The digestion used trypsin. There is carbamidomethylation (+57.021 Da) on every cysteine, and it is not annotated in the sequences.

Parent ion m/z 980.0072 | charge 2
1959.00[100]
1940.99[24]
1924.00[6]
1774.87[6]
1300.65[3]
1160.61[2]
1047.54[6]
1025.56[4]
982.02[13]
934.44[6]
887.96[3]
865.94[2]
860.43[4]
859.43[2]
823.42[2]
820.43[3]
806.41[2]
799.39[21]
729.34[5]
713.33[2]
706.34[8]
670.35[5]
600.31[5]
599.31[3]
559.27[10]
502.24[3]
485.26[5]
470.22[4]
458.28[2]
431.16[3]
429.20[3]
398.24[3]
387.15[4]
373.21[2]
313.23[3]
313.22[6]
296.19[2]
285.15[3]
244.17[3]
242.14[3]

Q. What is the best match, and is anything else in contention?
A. ALGVGSNAEIIDLFGEEPK
Match probability: 99%

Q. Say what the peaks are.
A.
  242.14 b(3)
  244.17 y(2)
  373.21 y(3)
  398.24 b(5)
  485.26 b(6)
  502.24 y(4)
  559.27 y(5)
  599.31 b(7)
  670.35 b(8)
  706.34 y(6)
  799.39 b(9)
  859.43 y(16)++
  887.96 y(17)++
  934.44 y(8)
  1025.56 b(11)
  1047.54 y(9)
  1160.61 y(10)
  1774.87 y(17)
  1959.00 precursor

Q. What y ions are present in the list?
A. y2, y3, y4, y5, y6, y8, y9, y10, y16 and y17.

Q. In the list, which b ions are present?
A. b3, b5, b6, b7, b8, b9 and b11.

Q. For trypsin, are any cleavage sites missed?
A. None were missed.